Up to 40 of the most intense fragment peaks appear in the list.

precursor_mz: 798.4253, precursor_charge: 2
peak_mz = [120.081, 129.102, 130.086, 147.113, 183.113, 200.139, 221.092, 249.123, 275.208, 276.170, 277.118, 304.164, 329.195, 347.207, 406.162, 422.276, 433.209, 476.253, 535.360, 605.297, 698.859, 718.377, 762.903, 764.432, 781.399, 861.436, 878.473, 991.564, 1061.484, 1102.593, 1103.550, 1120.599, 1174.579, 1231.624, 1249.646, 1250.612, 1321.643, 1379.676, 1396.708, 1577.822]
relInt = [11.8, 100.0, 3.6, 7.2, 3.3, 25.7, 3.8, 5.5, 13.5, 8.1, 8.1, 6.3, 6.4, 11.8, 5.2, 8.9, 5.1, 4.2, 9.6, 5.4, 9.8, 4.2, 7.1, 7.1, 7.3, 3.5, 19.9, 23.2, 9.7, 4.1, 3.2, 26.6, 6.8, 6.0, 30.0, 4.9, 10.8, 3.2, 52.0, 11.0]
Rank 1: AKFEELNNDLFKK
Assignment confidence: 99%
PTMs: none | Chemical formula: C73H114N18O22 | Calculated monoisotopic mass: 1594.8355 Da | Precursor mass error: +0.3 ppm | Intensity explained: 91% | Bond coverage: 11 of 12 | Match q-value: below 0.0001 | Source protein: Endoplasmic reticulum chaperone BiP (SMACR_06157, A0A8S8ZYZ2) | Residues: 335-347 | Neutral mass: 1594.836 Da | Order taken from the database: N8-D9
Labelled peaks:
| m/z | ion |
|---|---|
| 120.081 | imm F |
| 129.102 | y1-H2O |
| 130.086 | y1-NH3 |
| 147.113 | y1 |
| 183.113 | b2-NH3 |
| 200.139 | b2 |
| 249.123 | int(FE-CO) |
| 275.208 | y2 |
| 276.170 | int(KF) |
| 277.118 | int(FE) |
| 329.195 | b3-H2O |
| 347.207 | b3 |
| 406.162 | int(FEE) |
| 422.276 | y3 |
| 476.253 | b4 |
| 535.360 | y4 |
| 605.297 | b5 |
| 698.859 | y11^2+ |
| 718.377 | b6 |
| 762.903 | y12^2+ |
| 764.432 | y6 |
| 878.473 | y7 |
| 991.564 | y8 |
| 1061.484 | b9 |
| 1102.593 | y9-H2O |
| 1120.599 | y9 |
| 1174.579 | b10 |
| 1231.624 | y10-H2O |
| 1249.646 | y10 |
| 1321.643 | b11 |
| 1379.676 | y11-NH3 |
| 1396.708 | y11 |

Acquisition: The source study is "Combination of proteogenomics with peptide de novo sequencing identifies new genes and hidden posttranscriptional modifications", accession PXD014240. Species: Sordaria macrospora. Conditions of this sample: strain: R19027 (wild type); genotype: wild type; genome: PRJNA391581; material: mycelium; time: 7 days; medium: BMM liquid medium; method: trypsin digestion, pH 8. The protein sample was treated with trypsin for digestion.